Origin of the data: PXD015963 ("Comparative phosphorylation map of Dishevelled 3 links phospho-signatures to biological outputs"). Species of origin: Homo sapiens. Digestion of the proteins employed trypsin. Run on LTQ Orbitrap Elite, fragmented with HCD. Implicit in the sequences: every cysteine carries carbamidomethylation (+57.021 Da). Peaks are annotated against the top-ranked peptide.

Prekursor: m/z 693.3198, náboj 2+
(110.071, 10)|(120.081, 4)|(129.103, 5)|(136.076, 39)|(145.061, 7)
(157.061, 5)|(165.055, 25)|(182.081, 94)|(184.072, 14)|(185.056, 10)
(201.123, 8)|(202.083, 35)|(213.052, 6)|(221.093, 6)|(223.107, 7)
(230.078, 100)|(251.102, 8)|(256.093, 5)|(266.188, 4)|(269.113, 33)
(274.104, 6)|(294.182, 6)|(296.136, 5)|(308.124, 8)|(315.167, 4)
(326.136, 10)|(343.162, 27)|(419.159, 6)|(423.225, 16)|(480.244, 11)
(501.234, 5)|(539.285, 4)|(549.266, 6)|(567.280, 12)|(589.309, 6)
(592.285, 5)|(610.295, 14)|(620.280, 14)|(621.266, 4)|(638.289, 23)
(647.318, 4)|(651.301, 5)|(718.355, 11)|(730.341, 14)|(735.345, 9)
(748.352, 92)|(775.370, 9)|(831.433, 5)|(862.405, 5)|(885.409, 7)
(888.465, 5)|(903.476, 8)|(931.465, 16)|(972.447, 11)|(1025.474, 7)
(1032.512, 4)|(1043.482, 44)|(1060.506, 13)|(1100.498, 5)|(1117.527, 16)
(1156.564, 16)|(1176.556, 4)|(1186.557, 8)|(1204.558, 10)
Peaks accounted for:
| m/z | ion |
|---|---|
| 182.081 | y1 |
| 269.113 | y2 |
| 326.136 | y3 |
| 651.301 | y6 |
| 748.352 | y7 |
| 885.409 | y8 |
| 972.447 | y9 |
| 1043.482 | y10 |
| 1156.564 | y11 |
| 230.078 | b2 |
| 343.162 | b3 |
| 501.234 | b5 |
| 638.289 | b6 |
| 735.345 | b7 |
| 931.465 | b9 |
| 1060.506 | b10 |
| 1117.527 | b11 |
| 1204.558 | b12 |
| 251.102 | y2-H2O |
| 308.124 | y3-H2O |
| 730.341 | y7-H2O |
| 1025.474 | y10-H2O |
| 213.052 | b2-NH3 |
| 620.280 | b6-H2O |
| 621.266 | b6-NH3 |
| 1100.498 | b11-NH3 |
| 1186.557 | b12-H2O |
| 202.083 | a2 |
| 315.167 | a3 |
| 610.295 | a6 |
| 903.476 | a9 |
| 1032.512 | a10 |
| 145.061 | int. GS |
| 256.093 | int. EGS-H2O |
| 274.104 | int. EGS |
| 294.182 | int. PPV |
| 296.136 | int. ASH |
| 423.225 | int. PPVE |
| 480.244 | int. PPVEG |
| 567.280 | int. PPVEGS |
| 110.071 | immonium H |
| 136.076 | immonium Y |
Candidate: NDIASHPPVEGSY (confidence 0.99)
Elemental formula: C60H88N16O22
Precursor error: -0.6 ppm
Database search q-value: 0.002
Organism: Homo sapiens
Neutral mass: 1384.625 Da
Residues whose order the peaks leave open: N1-D2, P8-V9